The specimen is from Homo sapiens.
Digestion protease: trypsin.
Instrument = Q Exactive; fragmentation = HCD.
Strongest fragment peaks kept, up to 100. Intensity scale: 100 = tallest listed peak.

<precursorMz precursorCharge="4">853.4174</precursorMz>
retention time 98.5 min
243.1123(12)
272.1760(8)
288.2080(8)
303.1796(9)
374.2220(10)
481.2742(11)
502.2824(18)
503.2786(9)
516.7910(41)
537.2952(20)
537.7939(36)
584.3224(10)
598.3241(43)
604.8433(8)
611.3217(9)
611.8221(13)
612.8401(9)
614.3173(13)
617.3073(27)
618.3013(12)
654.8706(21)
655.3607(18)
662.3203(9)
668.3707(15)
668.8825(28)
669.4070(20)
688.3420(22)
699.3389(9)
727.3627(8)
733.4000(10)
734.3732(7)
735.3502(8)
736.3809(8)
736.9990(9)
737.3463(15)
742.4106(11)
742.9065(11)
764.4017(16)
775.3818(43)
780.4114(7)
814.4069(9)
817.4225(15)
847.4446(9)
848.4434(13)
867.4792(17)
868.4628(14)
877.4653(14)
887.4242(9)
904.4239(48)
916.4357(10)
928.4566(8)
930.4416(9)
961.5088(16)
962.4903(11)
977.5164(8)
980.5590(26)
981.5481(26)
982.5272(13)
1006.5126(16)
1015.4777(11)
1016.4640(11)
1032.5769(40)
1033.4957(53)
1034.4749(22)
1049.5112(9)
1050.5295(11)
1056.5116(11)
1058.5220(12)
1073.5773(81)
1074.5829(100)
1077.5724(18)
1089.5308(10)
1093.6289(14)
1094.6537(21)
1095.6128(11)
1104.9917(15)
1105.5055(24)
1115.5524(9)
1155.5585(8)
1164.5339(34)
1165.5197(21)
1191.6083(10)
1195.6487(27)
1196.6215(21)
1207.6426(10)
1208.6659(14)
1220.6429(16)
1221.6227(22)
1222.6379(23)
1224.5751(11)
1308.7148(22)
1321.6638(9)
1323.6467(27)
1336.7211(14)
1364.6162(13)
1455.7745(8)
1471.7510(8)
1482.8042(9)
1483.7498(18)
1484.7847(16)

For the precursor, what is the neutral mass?
Evaluating 4 × (m/z − 1.00728) gives 3409.640 Da.

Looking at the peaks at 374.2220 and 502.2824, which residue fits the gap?
The interval measures 128.0604 and matches glutamine (Q), residue mass 128.0586.

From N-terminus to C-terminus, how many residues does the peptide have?
Residues: 30.

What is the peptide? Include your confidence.
AFIHHELLAYLYSSADQSSLMEESADQAQR
Probability: 99%
Alternatives: none

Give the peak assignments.
303.1796 -> y2, 374.2220 -> y3, 481.2742 -> b8++, 502.2824 -> y4, 516.7910 -> b9++, 598.3241 -> b10++, 611.3217 -> b16+++, 617.3073 -> y5, 654.8706 -> b11++, 688.3420 -> y6, 735.3502 -> b6, 736.3809 -> b12++, 775.3818 -> y7, 814.4069 -> b14-H2O++, 848.4434 -> b7, 904.4239 -> y8, 961.5088 -> b8, 1015.4777 -> b18-NH3++, 1032.5769 -> b9, 1058.5220 -> b19-H2O++, 1115.5524 -> b20-NH3++, 1195.6487 -> b10, 1308.7148 -> b11, 1364.6162 -> y12, 1471.7510 -> b12

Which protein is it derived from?
Dynamin-2 (DNM2, P50570), residues 689 to 718.

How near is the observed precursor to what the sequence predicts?
Against the calculated m/z of 853.4044, the error is +15.2 ppm.

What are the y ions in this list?
y2, y3, y4, y5, y6, y7, y8 and y12.

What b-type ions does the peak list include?
b6, b7, b8, b9, b10, b11, b12 and b16.